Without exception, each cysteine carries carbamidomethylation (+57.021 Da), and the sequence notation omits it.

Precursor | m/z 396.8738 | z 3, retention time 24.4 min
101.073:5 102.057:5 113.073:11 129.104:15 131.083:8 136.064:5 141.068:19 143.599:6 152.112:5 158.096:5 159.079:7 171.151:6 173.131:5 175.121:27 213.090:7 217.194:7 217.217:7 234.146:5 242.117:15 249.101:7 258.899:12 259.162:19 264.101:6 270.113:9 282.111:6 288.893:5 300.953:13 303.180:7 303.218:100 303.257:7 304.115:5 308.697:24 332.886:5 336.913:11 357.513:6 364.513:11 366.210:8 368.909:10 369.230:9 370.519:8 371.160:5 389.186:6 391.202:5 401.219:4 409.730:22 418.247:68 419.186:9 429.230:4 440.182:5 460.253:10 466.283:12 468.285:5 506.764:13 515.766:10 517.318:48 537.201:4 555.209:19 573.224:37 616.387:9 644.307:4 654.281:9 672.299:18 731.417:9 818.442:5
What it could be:
#1 GTE[-18.0106]TSDVVDKR 0.65
#2 GTET[-18.0106]SDVVDKR 0.15
#3 GT[-18.0106]ETSDVVDKR 0.10
Positional isomers that this scan does not fully resolve.
Taxon: Brochothrix thermosphacta
Observed mass: 1187.600 Da
Fragment ions (best match): a2 at 131.083, b2-18 at 141.068, y2-17^2 at 143.599, y2^2 at 152.112, y1-17 at 158.096, b2 at 159.079, y1 at 175.121, internal TE[-18.0106] at 213.090, a3 at 242.117, y4^2 at 259.162, b3 at 270.113, y2 at 303.218, y5^2 at 308.697, y6^2 at 366.210, b4 at 371.160, y3-17 at 401.219, y7^2 at 409.730, y3 at 418.247, b5-18 at 440.182, y8^2 at 460.253, y9-18^2 at 506.764, y9^2 at 515.766, y4 at 517.318, b6-18 at 555.209, b6 at 573.224, y5 at 616.387, b7-18 at 654.281, b7 at 672.299, y6 at 731.417, y7 at 818.442

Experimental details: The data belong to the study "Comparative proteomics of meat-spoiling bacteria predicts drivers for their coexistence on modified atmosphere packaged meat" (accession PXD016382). Sample details: material: bacterial cells; medium: meat simulation medium; time: exponential growth phase. Digestion enzyme: trypsin. Instrument used: Q Exactive HF-X. Fragmentation used: HCD.